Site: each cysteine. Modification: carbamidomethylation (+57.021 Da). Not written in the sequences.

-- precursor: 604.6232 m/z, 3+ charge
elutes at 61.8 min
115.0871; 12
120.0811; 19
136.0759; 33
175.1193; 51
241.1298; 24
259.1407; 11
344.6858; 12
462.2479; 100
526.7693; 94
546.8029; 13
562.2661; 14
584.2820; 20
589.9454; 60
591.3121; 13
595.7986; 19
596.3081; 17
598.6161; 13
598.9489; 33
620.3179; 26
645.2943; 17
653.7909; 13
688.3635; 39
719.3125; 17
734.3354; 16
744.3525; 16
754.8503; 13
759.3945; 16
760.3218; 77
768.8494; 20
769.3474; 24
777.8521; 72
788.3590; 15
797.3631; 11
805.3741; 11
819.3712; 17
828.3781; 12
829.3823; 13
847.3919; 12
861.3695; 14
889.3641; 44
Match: TRSGNEDEFRNMVTR
Assignment confidence: 99%
Modifications: none | Monoisotopic mass: 1810.8380 Da | Precursor mass error: +5.4 ppm | Intensity explained: 70% | Order taken from the database: T1-R2, G4-E6, F9-R10
Explained peaks: 175.1193 [y1], 620.3179 [y5], 462.2479 [y7^2], 526.7693 [y8^2], 584.2820 [y9^2], 734.3354 [y12^2], 777.8521 [y13^2], 645.2943 [b6], 760.3218 [b7], 889.3641 [b8], 653.7909 [b11^2], 719.3125 [b12^2], 768.8494 [b13^2], 819.3712 [b14^2], 259.1407 [y2-17], 759.3945 [y6-17], 847.3919 [y14-17^2], 241.1298 [b2-17], 861.3695 [a8], 598.6161 [parent-18^3], 598.9489 [parent-17^3], 120.0811 [Imm-F], 769.3474 [b13^2 isotope]

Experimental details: Species of origin: Homo sapiens. The sample: material: stimulated saliva; extract: LysC and trypsin digest; method: nano-LC C18 reversed phase, Q Exactive HF, top12 DDA HCD. Tandem mass spectra were obtained by HCD.